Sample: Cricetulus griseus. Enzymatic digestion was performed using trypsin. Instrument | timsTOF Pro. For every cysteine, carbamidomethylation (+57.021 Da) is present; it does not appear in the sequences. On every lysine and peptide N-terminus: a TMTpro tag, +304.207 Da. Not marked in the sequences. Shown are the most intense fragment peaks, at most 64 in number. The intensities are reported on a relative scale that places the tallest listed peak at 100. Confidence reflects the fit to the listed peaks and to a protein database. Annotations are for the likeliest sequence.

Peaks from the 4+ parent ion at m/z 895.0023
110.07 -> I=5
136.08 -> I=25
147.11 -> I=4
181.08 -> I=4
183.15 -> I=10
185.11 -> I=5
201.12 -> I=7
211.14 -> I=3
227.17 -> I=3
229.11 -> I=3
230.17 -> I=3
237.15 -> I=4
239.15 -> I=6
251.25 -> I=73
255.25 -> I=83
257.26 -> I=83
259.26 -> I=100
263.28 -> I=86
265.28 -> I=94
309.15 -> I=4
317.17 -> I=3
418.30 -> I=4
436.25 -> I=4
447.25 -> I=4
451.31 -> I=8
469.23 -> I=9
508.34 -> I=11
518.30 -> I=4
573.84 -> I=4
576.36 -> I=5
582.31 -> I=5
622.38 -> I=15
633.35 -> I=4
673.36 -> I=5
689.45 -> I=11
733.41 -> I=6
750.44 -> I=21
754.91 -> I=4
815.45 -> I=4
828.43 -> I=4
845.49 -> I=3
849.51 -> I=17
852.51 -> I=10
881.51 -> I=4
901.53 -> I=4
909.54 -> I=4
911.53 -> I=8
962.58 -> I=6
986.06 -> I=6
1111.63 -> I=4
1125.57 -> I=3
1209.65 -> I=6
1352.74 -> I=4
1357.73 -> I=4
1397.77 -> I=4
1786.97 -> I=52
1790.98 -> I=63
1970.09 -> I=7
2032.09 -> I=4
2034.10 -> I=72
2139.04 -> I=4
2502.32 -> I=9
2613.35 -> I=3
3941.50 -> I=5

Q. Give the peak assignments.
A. y2 = 508.34; y3 = 622.38; y4 = 750.44; y5 = 849.51; y6 = 962.58; b1 = 418.30; b3 = 576.36; b4 = 689.45; b5 = 852.51; b6 = 909.54; b13 = 2034.10; b17 = 2502.32; y4-17 = 733.41; b13-64 = 1970.09; internal PIEEI = 582.31; immonium Y = 136.08

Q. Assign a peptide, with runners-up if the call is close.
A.
* LSAIYGGTCM[+15.9949]LNKPIEEIIVQNGK [99%]

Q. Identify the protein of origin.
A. Rab GDP dissociation inhibitor (A0A8C2QH65), residues 241 to 264.

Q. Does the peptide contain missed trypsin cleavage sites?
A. Zero.